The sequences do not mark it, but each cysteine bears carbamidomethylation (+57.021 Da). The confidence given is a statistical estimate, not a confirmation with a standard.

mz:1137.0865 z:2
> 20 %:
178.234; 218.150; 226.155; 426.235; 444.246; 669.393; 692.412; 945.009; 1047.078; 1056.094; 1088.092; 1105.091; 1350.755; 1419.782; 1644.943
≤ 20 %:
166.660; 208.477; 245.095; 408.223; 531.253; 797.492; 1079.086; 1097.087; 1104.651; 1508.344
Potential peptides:
1. AKSPM(+15.99)PKS(+79.97)PVEEVKPKPEAK | highly likely
Calculated mass: 2272.1538 Da; Precursor mass error: +2.0 ppm; Matched intensity: 71%; Backbone bonds with an ion: 6 of 19; Protein match: Neurofilament medium polypeptide (Nefm, P08553); Protein's organism: Mus musculus
Fragment assignments: 218.150: y2, 226.155: internal-PK, 245.095: internal-PM(+15.99), 426.235: y4-H2O, 444.246: y4, 531.253: b5, 669.393: y6, 692.412: b7-CH4SO, 797.492: y7, 945.009: y17-H3PO4++, 1088.092: prec-H3PO4++, 1105.091: prec-CH4SO++, 1350.755: y12, 1419.782: y13-H3PO4, 1644.943: y15-H3PO4

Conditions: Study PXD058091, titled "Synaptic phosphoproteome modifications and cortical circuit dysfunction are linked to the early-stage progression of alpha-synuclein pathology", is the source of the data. Species: Mus musculus. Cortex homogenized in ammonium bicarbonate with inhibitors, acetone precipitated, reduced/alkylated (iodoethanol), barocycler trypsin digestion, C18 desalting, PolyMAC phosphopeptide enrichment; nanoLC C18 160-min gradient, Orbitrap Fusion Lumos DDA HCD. The sample: strain: C57; material: sensorimotor cortex homogenate; treatment: alpha-synuclein preformed fibrils; time: 3 months post-injection; extract: phosphopeptide enrichment (PolyMAC). The proteins were cleaved with trypsin. Fragmentation by HCD; spectra measured on Orbitrap Fusion Lumos.